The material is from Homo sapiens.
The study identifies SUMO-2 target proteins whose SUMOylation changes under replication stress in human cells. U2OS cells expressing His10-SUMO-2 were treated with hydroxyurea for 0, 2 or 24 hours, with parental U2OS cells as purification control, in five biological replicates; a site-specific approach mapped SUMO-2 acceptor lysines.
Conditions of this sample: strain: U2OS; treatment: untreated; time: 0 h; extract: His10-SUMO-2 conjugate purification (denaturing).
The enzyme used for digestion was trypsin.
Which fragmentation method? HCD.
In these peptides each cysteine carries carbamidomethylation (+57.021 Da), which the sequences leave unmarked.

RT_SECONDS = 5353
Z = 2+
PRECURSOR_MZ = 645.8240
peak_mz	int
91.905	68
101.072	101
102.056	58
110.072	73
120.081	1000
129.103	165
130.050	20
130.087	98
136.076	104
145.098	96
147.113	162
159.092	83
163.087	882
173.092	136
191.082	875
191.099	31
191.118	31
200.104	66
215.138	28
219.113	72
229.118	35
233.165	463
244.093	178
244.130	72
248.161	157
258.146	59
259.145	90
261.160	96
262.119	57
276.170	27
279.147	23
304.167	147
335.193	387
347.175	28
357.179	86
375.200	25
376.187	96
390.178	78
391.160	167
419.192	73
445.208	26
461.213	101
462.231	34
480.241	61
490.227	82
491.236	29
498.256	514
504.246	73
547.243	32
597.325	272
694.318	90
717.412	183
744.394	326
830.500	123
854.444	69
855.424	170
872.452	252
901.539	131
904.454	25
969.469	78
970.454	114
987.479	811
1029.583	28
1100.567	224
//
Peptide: (+43.01)-FIDQFVYSTK
Chance of being right: 99%
Molecular formula: C61H87N13O18 | Explained intensity: 75% | From protein: Histone-lysine N-methyltransferase NSD3 (NSD3, Q9BZ95) | Precursor neutral mass: 1289.633 Da | Stretches of unproven order: none
Fragment ions: 101.072: imm(Q) | 120.081: imm(F) | 129.103: y1-H2O | 130.087: y1-NH3 | 136.076: imm(Y) | 147.113: y1 | 163.087: a1 | 191.082: b1 | 229.118: internal ID | 244.093: internal DQ | 248.161: y2 | 276.170: a2 | 304.167: b2 | 335.193: y3 | 357.179: internal IDQ | 375.200: internal QFV | 391.160: internal DQF | 419.192: b3 | 480.241: y4-H2O | 490.227: internal DQFV | 498.256: y4 | 504.246: internal IDQF | 597.325: y5 | 694.318: b5 | 744.394: y6 | 854.444: y7-H2O | 855.424: y7-NH3 | 872.452: y7 | 969.469: y8-H2O | 970.454: y8-NH3 | 987.479: y8 | 1100.567: y9